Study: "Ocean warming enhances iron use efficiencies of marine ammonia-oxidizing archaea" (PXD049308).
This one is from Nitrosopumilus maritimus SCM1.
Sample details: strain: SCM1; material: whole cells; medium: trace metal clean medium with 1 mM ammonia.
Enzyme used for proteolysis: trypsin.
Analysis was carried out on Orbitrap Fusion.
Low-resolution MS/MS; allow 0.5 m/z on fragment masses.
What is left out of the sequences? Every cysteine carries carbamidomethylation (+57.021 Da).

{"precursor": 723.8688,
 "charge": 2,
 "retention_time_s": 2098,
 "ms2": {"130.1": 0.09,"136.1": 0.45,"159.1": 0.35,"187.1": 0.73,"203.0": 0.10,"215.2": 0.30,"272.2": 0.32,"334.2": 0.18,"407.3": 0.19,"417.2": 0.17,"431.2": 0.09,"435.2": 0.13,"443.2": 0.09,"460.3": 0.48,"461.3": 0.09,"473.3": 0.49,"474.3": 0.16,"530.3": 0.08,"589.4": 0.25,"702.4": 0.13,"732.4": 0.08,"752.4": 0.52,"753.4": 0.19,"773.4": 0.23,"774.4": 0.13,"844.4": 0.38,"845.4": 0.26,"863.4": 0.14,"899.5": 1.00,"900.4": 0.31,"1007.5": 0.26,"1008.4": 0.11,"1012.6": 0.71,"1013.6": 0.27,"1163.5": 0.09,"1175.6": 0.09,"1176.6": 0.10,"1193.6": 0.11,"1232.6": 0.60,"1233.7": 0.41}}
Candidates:
1) TLGYLFYEPSTR | firm, 99%
Mods: none
Elemental formula: C68H99N15O20
Theoretical neutral mass: 1445.7191 Da
Intensity explained: 68%
Bonds covered: 7 of 11
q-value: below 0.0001
From protein: Aspartate carbamoyltransferase catalytic subunit (pyrB, A9A2Q5)
Residues: 46-57
Species: Nitrosopumilus maritimus
Ion assignments: Imm-Y 136.1, a2 187.1, b2 215.2, b3 272.2, a4 407.3, b4-18 417.2, b4 435.2, y4-17 443.2, y4 460.3, y4 M+1 461.3, b5-18 530.3, y5 589.4, y6 752.4, y6 M+1 753.4, y7 899.5, y7 M+1 900.4, y8 1012.6, y8 M+1 1013.6, y9 1175.6, y10 1232.6, y10 M+1 1233.7